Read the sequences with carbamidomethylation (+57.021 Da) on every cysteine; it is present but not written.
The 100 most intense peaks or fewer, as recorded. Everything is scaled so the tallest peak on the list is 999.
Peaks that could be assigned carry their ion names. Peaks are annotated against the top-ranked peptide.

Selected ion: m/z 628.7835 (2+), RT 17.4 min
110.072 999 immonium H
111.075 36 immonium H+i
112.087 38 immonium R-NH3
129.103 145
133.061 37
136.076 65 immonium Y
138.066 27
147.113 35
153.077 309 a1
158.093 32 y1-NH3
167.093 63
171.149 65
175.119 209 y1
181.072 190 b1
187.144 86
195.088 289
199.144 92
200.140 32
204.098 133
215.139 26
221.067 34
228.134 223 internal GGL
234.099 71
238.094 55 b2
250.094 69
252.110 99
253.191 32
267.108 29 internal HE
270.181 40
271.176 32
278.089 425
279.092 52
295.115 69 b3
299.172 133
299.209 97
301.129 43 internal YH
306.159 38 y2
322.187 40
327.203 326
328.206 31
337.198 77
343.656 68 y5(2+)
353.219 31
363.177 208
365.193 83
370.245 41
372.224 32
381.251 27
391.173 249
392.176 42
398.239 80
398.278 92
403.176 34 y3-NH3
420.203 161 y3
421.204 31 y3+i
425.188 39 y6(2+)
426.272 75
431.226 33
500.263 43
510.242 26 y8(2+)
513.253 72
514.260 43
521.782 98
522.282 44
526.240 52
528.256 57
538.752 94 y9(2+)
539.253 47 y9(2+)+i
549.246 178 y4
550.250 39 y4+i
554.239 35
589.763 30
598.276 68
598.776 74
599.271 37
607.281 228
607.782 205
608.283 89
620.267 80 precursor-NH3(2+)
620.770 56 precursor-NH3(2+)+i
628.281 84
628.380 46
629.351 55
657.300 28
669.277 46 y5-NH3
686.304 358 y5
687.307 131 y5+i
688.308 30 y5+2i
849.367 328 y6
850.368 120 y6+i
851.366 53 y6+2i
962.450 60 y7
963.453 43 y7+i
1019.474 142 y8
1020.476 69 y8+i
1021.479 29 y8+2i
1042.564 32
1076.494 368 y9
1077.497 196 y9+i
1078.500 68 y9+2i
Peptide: [+43.0058]-HGGLYHENMR
P(correct): 99%
Mods: carbamylation on the N-terminus
Formula: C52H77N19O16S
Precursor error: +0.6 ppm
Matched intensity: 51%
Backbone bonds with an ion: 9 of 9
Source protein: Complement factor H (CFH, P08603)
Taxon: Homo sapiens
Stretches of unproven order: none

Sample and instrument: Sample organism: Homo sapiens. Sample conditions: material: lung tissue; clinical group: lung squamous cell carcinoma tumor; method: label-free LC-MS/MS, Q Exactive, basic reversed-phase fractionation; fraction: bRPLC fraction 04. Protease for the digest: trypsin. How were the ions fragmented? By HCD.